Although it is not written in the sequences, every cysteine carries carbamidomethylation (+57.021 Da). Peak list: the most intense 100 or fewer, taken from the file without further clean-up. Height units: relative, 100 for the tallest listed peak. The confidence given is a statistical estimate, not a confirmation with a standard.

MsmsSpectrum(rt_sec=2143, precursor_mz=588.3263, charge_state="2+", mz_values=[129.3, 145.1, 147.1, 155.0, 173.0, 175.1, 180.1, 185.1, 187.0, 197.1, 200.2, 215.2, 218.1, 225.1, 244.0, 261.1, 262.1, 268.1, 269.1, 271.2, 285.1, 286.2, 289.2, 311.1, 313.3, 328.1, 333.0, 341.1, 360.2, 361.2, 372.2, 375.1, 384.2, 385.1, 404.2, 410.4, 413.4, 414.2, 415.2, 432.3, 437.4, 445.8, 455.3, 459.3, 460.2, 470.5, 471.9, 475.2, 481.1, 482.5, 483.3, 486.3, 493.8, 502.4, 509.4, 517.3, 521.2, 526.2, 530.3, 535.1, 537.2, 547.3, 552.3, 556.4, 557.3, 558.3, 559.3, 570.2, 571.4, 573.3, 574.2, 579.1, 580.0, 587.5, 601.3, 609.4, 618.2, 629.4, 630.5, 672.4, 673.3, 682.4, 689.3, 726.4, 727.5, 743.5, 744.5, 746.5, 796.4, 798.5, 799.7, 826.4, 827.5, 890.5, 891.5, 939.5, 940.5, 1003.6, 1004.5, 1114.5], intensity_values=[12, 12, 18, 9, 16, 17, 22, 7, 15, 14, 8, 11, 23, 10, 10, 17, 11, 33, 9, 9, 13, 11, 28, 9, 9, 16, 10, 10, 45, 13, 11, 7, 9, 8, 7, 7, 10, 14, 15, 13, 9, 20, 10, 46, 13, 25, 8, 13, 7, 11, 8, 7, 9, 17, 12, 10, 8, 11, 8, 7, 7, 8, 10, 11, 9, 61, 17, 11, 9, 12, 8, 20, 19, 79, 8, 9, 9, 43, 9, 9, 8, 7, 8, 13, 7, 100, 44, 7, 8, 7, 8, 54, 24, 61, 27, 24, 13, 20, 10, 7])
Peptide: ATLM[Oxidation]NAVVAAAK
ID confidence: 0.99
Alternatives: -
PTMs: oxidation on M4; Formula: C50H90N14O16S; Theoretical neutral mass: 1174.6380 Da; Error: +0.0 ppm; Intensity explained: 48%; Backbone bonds with an ion: 10 of 11; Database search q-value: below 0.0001; Measured neutral mass: 1174.638 Da; Order taken from the database: A1-T2
Labelled peaks: 743.5: y8 | 558.3: y6 | 890.5: y9 | 459.3: y5 | 360.2: y4 | 744.5: y8 isotope | 629.4: y7 | 268.1: b3-H2O | 289.2: y3 | 891.5: y9 isotope | 218.1: y2 | 1003.6: y10 | 445.8: y9++ | 147.1: y1 | 502.4: y10++ | 559.3: y6 isotope | 173.0: b2 | 415.2: b4-H2O | 361.2: y4 isotope | 460.2: y5 isotope | 726.4: y8-NH3 | 145.1: a2 | 372.2: y8++ | 286.2: b3 | 1004.5: y10 isotope | 630.5: y7 isotope | 271.2: y3-H2O | 618.2: b6 | 530.3: b5-NH3 | 547.3: b5 | 200.2: y2-H2O | 727.5: y8-NH3 isotope | 798.5: b8-H2O

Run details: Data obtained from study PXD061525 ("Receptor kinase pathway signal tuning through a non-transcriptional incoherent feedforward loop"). Taxon: Arabidopsis thaliana. Experimental condition: treatment: CLE45 peptide; material: roots; dose: 20 nM; time: 3 h treatment; extract: anti-GFP immunoprecipitate, gel lane 15-250 kDa. The sample was digested using trypsin. MS used: Orbitrap Fusion. The fragment scans are low resolution (about ±0.5 m/z).